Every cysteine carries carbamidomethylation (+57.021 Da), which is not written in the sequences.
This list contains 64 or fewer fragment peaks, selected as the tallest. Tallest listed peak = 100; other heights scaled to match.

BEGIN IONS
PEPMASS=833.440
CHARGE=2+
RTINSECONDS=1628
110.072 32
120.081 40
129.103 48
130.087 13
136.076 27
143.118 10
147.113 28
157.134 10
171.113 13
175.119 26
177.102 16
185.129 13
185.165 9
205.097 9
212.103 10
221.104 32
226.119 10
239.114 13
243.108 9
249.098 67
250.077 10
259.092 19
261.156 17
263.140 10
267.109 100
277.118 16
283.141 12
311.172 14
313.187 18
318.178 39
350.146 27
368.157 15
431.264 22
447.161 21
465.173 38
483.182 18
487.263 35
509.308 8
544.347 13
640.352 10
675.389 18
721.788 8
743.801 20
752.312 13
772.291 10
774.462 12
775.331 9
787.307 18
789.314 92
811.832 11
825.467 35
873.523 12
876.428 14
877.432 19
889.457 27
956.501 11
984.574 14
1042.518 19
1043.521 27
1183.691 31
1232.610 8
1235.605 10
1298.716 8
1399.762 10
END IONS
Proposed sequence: DHTDPNIVVMLIGNK
How sure: probable, 90%
PTMs: none
Molecular formula: C72H120N20O23S
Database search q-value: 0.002
Residues whose order the peaks leave open: D1-I7
Annotation: y1-H2O 129.103, y3 318.178, immonium H 110.072, y1 147.113, y4 431.264, y6 675.389, y2 261.156, y5 544.347, y1-NH3 130.087, y7 774.462, y8 873.523, b11 1235.605, b7-H2O 775.331

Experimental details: The protease used was trypsin. What were the spectra measured on? Q Exactive.